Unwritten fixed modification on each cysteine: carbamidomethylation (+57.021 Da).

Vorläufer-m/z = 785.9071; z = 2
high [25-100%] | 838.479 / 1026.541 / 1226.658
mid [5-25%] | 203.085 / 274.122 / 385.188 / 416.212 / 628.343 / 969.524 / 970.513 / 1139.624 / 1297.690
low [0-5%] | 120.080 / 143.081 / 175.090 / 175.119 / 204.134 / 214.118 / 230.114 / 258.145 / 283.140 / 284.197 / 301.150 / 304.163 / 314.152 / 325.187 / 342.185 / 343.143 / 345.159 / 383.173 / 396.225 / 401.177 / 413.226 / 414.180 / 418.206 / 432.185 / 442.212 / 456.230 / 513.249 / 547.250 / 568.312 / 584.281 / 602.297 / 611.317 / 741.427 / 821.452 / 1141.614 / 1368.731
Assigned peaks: 143.081: int AA, 175.090: a2, 175.119: y1, 203.085: b2, 214.118: int AAA, 230.114: int AAS, 258.145: int SLG, 274.122: b3, 301.150: int AAAS, 304.163: y2, 325.187: int PIN, 342.185: int MPL, 345.159: b4, 401.177: y3-NH3, 414.180: b5-H2O, 418.206: y3, 584.281: b7-H2O, 602.297: b7, 611.317: y5-NH3, 628.343: y5, 741.427: y6, 821.452: y7-NH3, 838.479: y7, 969.524: y8, 1026.541: y9, 1139.624: y10, 1226.658: y11, 1297.690: y12, 1368.731: y13
Proposed peptides:
* MAAASLGMPLPINER | 0.99
PTMs: none
Molecular formula: C67H115N19O20S2
Precursor error: -0.7 ppm
Share of listed intensity explained: 88%
Bond coverage: 12 of 14
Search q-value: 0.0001
From protein: Protein misato (LOC113502532, A0A7E5WIH3)
Location: 343-357
Organism: Trichoplusia ni
Residues whose order the peaks leave open: M1-A2, P11-I12

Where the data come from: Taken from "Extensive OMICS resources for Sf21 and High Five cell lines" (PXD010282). Species listed for the study: Spodoptera frugiperda and Trichoplusia ni. Conditions of this sample: strain: High Five; material: cells; extract: tryptic peptides, high pH reversed-phase prefractionated; method: MaxQuant Andromeda peak list, HCD FTMS. Enzyme: trypsin. Where isotope peaks gave a fragment's charge, it was converted to its singly charged m/z.